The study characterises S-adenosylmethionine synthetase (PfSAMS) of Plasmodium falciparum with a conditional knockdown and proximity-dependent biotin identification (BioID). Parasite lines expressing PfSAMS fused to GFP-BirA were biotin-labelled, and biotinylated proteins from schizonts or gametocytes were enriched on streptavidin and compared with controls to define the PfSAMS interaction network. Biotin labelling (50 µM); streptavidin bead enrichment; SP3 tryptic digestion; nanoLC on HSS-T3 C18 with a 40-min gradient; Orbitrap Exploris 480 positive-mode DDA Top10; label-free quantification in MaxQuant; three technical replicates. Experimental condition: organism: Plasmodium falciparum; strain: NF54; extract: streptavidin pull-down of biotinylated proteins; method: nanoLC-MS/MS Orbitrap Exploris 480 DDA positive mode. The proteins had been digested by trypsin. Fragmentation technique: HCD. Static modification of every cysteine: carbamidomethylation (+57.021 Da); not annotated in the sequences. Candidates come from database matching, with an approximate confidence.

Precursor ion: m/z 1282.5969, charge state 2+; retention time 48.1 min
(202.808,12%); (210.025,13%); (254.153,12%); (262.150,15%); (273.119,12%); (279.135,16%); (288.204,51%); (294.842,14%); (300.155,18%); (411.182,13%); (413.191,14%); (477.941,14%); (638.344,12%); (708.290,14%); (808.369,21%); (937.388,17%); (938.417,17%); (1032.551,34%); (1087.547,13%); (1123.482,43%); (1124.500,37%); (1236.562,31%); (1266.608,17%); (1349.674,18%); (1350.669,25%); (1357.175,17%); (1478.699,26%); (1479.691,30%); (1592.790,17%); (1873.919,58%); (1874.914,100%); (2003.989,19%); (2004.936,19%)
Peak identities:
- y2, 288.20
- y7, 808.37
- y8, 937.39
- y9, 1123.48
- y10, 1236.56
- y11, 1349.67
- y12, 1478.70
- y16, 1873.92
- b3, 300.16
- y19-NH3^2, 1124.50
- b4-H2O, 413.19
- y11 M+1, 1350.67
- y12 M+1, 1479.69
- y16 M+1, 1874.91
Ranking:
1. EGIMMEPNALELLWESTCGDIR, 90%
Matched intensity: 62%; Bonds covered: 9 of 21; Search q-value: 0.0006; Stretches of unproven order: E1-I3, M4-E6, P7-L10, S16-D20, I21-R22